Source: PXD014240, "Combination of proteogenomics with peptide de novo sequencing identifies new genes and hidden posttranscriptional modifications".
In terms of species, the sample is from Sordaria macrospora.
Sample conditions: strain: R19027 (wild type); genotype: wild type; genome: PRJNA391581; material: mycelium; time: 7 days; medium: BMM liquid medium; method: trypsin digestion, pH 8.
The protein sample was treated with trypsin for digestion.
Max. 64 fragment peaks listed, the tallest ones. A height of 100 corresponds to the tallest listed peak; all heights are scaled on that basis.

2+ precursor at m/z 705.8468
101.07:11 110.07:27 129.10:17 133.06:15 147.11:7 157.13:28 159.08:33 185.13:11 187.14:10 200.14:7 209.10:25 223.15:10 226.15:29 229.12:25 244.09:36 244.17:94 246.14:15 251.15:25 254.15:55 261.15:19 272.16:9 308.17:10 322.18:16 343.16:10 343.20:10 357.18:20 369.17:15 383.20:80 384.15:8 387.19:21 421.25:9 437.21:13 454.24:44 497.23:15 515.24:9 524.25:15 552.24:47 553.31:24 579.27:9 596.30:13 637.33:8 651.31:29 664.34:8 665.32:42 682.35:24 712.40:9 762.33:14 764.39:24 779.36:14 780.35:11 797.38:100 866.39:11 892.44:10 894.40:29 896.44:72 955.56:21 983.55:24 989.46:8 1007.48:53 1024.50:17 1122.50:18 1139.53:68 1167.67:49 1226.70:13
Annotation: 133.06 (y1 +N) | 246.14 (y2 +I) | 383.20 (y3 +H) | 454.24 (y4 +A) | 553.31 (y5 +V) | 682.35 (y6 +E) | 797.38 (y7 +D) | 896.44 (y8 +V) | 1024.50 (y9 +Q) | 1139.53 (y10 +D) | 159.08 (b2 +GT) | 272.16 (b3 +I) | 387.19 (b4 +D) | 515.24 (b5 +Q) | 229.12 (y2-17) | 437.21 (y4-17) | 664.34 (y6-18) | 665.32 (y6-17) | 779.36 (y7-18) | 780.35 (y7-17) | 1007.48 (y9-17) | 1122.50 (y10-17) | 254.15 (b3-18) | 369.17 (b4-18) | 497.23 (b5-18) | 596.30 (b6-18) | 244.17 (a3) | 209.10 (int(AH)) | 223.15 (int(HI-28)) | 244.09 (int(DQ)) | 251.15 (int(HI)) | 308.17 (int(VAH)) | 322.18 (int(AHI)) | 357.18 (int(IDQ)) | 421.25 (int(VAHI)) | 101.07 (immonium Q) | 110.07 (immonium H)
Suggested sequence: GTIDQVDEVAHIN (prob. 99%)
PTMs: none; Monoisotopic mass: 1409.6787 Da; Share of listed intensity explained: 70%; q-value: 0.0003; From protein: PCI domain-containing protein (SMACR_03510, A0A8S8ZHX5); Residues: 327-339; Taxon: Sordaria macrospora; Observed mass: 1409.679 Da; Cleavage: one end was not made by the enzyme